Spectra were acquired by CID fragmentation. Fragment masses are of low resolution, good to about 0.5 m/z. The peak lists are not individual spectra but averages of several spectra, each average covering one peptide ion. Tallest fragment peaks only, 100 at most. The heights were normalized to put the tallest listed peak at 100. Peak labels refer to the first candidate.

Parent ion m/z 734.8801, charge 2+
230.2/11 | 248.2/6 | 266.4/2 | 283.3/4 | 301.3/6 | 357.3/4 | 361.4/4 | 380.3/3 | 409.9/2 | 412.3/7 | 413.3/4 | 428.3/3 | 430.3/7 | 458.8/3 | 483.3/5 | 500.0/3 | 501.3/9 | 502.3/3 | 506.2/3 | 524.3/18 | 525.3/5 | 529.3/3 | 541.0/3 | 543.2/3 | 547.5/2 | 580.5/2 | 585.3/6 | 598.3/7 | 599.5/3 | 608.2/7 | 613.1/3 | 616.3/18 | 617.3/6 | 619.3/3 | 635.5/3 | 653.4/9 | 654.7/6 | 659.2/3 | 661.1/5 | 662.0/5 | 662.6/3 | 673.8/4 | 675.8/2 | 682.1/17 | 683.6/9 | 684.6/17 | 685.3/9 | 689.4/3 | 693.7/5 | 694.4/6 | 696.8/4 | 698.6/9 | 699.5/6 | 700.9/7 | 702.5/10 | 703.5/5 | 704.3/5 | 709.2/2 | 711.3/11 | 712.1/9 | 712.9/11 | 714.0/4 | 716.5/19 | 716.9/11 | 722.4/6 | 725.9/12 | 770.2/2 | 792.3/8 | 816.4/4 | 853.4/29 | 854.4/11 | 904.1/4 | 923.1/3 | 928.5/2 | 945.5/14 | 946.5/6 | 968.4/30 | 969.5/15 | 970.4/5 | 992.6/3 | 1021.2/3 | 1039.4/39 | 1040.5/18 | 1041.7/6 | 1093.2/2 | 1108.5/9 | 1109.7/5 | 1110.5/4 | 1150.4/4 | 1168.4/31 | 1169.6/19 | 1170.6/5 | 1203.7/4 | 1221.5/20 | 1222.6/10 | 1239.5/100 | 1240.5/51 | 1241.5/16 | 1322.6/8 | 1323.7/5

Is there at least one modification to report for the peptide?
No.

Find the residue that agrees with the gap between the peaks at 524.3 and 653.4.
The gap amounts to 129.1; the matching residue is glutamate (E) at residue mass 129.0.

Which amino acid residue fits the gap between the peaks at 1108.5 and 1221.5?
Observed difference: 113.0. Matching residue: leucine or isoleucine (L/I). Residue mass: 113.1.

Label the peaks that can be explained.
248.2 [y2 +TK], 524.3 [y4 +YI], 653.4 [y5 +E], 853.4 [y7 +IS], 968.4 [y8 +D], 1039.4 [y9 +A], 1168.4 [y10 +E], 1239.5 [y11 +A], 684.6 [y12^2 +K], 230.2 [b2 +TK], 301.3 [b3 +A], 430.3 [b4 +E], 501.3 [b5 +A], 616.3 [b6 +D], 816.4 [b8 +IS], 945.5 [b9 +E], 1108.5 [b10 +Y], 1221.5 [b11 +I], 1322.6 [b12 +T], 506.2 [y4-H2O], 1150.4 [y10-H2O], 483.3 [b5-H2O], 598.3 [b6-H2O], 711.3 [b7-H2O], 725.9 [precursor-H2O^2], 502.3 [b5 iso1], 525.3 [y4 iso1], 617.3 [b6 iso1], 854.4 [y7 iso1], 946.5 [b9 iso1], 969.5 [y8 iso1], 1040.5 [y9 iso1], 1109.7 [b10 iso1], 1169.6 [y10 iso1], 1222.6 [b11 iso1], 1240.5 [y11 iso1], 1323.7 [b12 iso1]

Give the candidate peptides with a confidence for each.
1. TKAEADISEYITK 99%

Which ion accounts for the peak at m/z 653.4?
Peak at m/z 653.4, assigned y5: the last 5 residues (EYITK), charge 1+.

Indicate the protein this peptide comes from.
Protein GnsB (gnsB, P77695), residues 8 to 20.

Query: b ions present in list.
b2, b3, b4, b5, b6, b8, b9, b10, b11 and b12.